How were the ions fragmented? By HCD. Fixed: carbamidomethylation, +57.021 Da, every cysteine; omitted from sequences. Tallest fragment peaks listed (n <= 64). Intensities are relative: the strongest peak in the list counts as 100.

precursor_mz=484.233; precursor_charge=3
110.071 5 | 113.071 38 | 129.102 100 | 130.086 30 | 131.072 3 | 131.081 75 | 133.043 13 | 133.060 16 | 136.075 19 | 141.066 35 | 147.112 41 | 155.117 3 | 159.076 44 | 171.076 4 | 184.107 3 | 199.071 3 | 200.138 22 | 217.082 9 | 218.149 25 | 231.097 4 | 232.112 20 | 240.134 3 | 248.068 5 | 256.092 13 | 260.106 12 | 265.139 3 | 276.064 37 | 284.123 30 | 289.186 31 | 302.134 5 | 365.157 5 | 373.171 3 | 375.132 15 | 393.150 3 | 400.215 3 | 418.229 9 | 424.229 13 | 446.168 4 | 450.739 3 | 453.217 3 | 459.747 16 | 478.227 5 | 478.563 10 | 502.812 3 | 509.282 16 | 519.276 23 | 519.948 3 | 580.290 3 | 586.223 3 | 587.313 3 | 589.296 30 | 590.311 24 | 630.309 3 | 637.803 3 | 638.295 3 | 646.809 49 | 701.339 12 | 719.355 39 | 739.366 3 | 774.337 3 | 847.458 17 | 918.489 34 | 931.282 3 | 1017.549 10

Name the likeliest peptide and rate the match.
GTDCVAKEATEAAK (0.99)

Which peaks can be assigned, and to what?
[(129.102, "y1-H2O"), (130.086, "y1-NH3"), (131.081, "a2"), (133.043, "immonium C(cam)"), (141.066, "b2-H2O"), (147.112, "y1"), (159.076, "b2"), (199.071, "internal-TD-H2O"), (200.138, "y2-H2O"), (217.082, "internal-TD"), (218.149, "y2"), (231.097, "internal-TE"), (232.112, "internal-CV-CO"), (248.068, "internal-DC-CO"), (256.092, "b3-H2O"), (260.106, "internal-CV"), (276.064, "internal-DC"), (284.123, "internal-EAT-H2O"), (289.186, "y3"), (302.134, "internal-EAT"), (373.171, "internal-ATEA"), (375.132, "internal-DCV"), (400.215, "y4-H2O"), (418.229, "y4"), (424.229, "y8²⁺"), (446.168, "internal-DCVA"), (450.739, "y9-H2O²⁺"), (459.747, "y9²⁺"), (478.227, "prec-H2O³⁺"), (509.282, "y10²⁺"), (519.276, "y5"), (580.290, "y11-H2O²⁺"), (586.223, "b6-H2O"), (589.296, "y11²⁺"), (590.311, "y6"), (637.803, "y12-H2O²⁺"), (638.295, "y12-NH3²⁺"), (646.809, "y12²⁺"), (701.339, "y7-H2O"), (719.355, "y7"), (847.458, "y8"), (918.489, "y9"), (1017.549, "y10")]

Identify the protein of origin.
Alpha-2-HS-glycoprotein (AHSG, P02765), residues 205 to 218.

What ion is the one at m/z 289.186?
Ion y3 is the peak at m/z 289.186: the last 3 residues (AAK), charge 1+.

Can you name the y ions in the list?
y1, y2, y3, y4, y5, y6, y7, y8, y9, y10, y11 and y12.

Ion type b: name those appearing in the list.
b2.